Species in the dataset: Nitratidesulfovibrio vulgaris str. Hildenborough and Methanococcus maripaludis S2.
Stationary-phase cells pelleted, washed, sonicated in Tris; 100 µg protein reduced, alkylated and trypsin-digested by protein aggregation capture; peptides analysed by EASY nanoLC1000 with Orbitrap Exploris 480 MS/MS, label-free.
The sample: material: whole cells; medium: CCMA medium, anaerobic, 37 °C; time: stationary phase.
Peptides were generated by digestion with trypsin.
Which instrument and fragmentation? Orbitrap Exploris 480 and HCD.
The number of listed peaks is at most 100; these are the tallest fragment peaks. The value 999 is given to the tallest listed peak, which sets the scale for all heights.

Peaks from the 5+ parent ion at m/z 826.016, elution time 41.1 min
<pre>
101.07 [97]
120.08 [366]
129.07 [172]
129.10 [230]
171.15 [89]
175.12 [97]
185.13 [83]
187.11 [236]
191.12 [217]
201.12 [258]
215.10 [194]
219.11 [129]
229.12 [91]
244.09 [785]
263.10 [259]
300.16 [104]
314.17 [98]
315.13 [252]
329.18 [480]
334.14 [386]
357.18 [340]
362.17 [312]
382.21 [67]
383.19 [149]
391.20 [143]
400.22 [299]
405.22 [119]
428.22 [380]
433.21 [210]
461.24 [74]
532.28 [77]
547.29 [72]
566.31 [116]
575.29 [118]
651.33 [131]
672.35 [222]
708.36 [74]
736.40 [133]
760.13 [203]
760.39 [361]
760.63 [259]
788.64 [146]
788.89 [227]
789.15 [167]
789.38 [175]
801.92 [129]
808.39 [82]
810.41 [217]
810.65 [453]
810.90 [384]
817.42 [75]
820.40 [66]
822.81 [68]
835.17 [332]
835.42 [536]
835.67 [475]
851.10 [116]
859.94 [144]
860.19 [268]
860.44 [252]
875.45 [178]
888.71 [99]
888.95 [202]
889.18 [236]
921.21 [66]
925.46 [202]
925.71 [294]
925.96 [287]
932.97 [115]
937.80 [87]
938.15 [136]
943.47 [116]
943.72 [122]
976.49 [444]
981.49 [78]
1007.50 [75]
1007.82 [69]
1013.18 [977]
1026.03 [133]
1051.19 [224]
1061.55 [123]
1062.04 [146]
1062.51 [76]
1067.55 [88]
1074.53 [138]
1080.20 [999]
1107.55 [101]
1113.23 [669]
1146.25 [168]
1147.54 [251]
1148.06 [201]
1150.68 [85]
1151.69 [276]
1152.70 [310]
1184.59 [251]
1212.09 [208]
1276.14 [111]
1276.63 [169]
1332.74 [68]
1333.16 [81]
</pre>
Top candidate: GADIAFDVVSNPEFLKEGDAVSDFMKPDRVIVGTDSER, probability 0.99
Modifications: none
Monoisotopic mass: 4125.0001 Da
Bond coverage: 24 of 37
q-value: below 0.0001
Precursor neutral mass: 4125.044 Da
Residues whose order the peaks leave open: G1-A2, S10-N11, P12-E13, F14-L15, E17-D19, P27-D28, V30-D35, S36-E37
Peak identities:
y1 +R 175.12
y3 +SE 391.20
y10(2+) 566.31
y12(2+) +PD 672.35
y13(2+) +K 736.40
y14(2+) +M 801.92
y15(2+) +F 875.45
y16(2+) +D 932.97
y17(2+) +S 976.49
y17(3+) 651.33
y18(2+) +V 1026.03
y19(2+) +A 1061.55
y22(2+) +EGD 1212.09
y22(3+) 808.39
y23(2+) +K 1276.14
y23(3+) 851.10
y25(3+) +FL 937.80
y27(3+) +PE 1013.18
y29(3+) +SN 1080.20
y30(3+) +V 1113.23
y31(3+) +V 1146.25
y32(3+) +D 1184.59
b2 +GA 129.07
b3 +D 244.09
b4 +I 357.18
b5 +A 428.22
b6 +F 575.29
b8 +DV 789.38
b29(3+) 1051.19
a2 101.07
a4 329.18
a5 400.22
a6 547.29
internal-ADI 300.16
internal-DVV 314.17
internal-AFD 334.14
internal-FDV 362.17
internal-FDVV 461.24
immonium F 120.08